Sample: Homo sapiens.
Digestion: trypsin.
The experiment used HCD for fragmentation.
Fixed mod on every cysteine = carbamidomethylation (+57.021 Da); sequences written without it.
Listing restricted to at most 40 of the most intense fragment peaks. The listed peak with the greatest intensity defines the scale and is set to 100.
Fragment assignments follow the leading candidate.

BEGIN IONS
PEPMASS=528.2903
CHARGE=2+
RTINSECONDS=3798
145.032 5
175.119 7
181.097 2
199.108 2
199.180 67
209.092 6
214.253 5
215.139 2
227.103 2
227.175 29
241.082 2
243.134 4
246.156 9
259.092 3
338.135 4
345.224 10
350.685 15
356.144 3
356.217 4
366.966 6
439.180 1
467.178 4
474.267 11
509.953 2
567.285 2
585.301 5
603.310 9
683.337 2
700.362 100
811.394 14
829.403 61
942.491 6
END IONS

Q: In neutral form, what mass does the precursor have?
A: In daltons, 1054.566, from (m/z − 1.00728) × 2.

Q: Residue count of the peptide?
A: The peptide is 9 residues long.

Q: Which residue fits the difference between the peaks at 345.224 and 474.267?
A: The residue matching the gap of 129.043 is glutamate (E), residue mass 129.043.

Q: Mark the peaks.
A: 175.119 -> y1, 199.108 -> EP-CO internal, 199.180 -> a2, 209.092 -> EP-H2O internal, 215.139 -> IE-CO internal, 227.103 -> EP internal, 227.175 -> b2, 241.082 -> EE-H2O internal, 243.134 -> IE internal, 246.156 -> y2, 259.092 -> EE internal, 338.135 -> EPE-H2O internal, 345.224 -> y3, 350.685 -> y6++, 356.144 -> EPE internal, 356.217 -> b3, 474.267 -> y4, 585.301 -> y5-H2O, 603.310 -> y5, 683.337 -> y6-NH3, 700.362 -> y6, 811.394 -> y7-H2O, 829.403 -> y7, 942.491 -> y8

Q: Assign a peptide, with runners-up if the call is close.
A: LIEPEEVAR
Assignment confidence: 0.99

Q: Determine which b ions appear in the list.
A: b2 and b3.